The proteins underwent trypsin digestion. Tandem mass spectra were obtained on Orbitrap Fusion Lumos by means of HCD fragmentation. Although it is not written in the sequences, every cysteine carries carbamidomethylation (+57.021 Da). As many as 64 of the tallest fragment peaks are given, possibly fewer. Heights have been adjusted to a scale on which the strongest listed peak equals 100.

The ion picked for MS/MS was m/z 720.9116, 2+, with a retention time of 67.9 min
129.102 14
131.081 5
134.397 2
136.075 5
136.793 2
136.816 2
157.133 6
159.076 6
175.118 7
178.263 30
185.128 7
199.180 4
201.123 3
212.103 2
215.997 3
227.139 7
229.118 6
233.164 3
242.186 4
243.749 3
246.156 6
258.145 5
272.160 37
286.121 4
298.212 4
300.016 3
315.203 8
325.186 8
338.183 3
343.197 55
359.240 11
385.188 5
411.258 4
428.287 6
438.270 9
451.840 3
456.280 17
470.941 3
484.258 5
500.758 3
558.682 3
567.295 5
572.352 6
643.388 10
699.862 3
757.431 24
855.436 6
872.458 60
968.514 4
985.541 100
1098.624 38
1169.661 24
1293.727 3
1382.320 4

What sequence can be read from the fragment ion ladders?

Precursor neutral mass is 1439.809 Da (m/z 720.9116, charge state 2+).

In the y series, reading runs from the C-terminus and begins at water plus a proton (19.018):
y1 175.118: +156.100 = R
y2 246.156: +71.038 = A
y3 359.240: +113.084 = L/I
y5 572.352: +213.112 = perhaps G + R, or N + V (order unknown)
y6 643.388: +71.036 = A
y7 757.431: +114.043 = N
y8 872.458: +115.027 = D
y9 985.541: +113.083 = L/I
y10 1098.624: +113.083 = L/I
y11 1169.661: +71.037 = A
Remainder from the last y ion to MH+: 271.15 = a gap (residues unknown)

b ions: N-terminus first, starting mass one proton (1.007):
b2 159.076: +158.069 = perhaps A + S, or G + T (order unknown)
b3 272.160: +113.084 = L/I
b4 343.197: +71.037 = A
b5 456.280: +113.083 = L/I

Reading, N- to C-terminus: [158.069 Da]LALLDNA[213.112 Da]LAR (unresolved stretches are given as masses). Any L could be I.

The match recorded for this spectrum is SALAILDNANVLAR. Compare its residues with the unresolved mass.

- SA: calculated 158.069, observed 158.069
- NV: calculated 213.111, observed 213.112
The whole peptide comes to 1439.810 Da, against 1439.809 measured.

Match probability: 0.99
Fragment matches: 131.081 -> a2 | 157.133 -> internal AL-CO | 159.076 -> b2 | 175.118 -> y1 | 185.128 -> internal AL | 201.123 -> internal LD-CO | 229.118 -> internal LD | 246.156 -> y2 | 272.160 -> b3 | 298.212 -> internal LAI | 315.203 -> a4 | 325.186 -> b4-H2O | 343.197 -> b4 | 359.240 -> y3 | 428.287 -> a5 | 438.270 -> b5-H2O | 456.280 -> b5 | 572.352 -> y5 | 643.388 -> y6 | 757.431 -> y7 | 855.436 -> y8-NH3 | 872.458 -> y8 | 968.514 -> y9-NH3 | 985.541 -> y9 | 1098.624 -> y10 | 1169.661 -> y11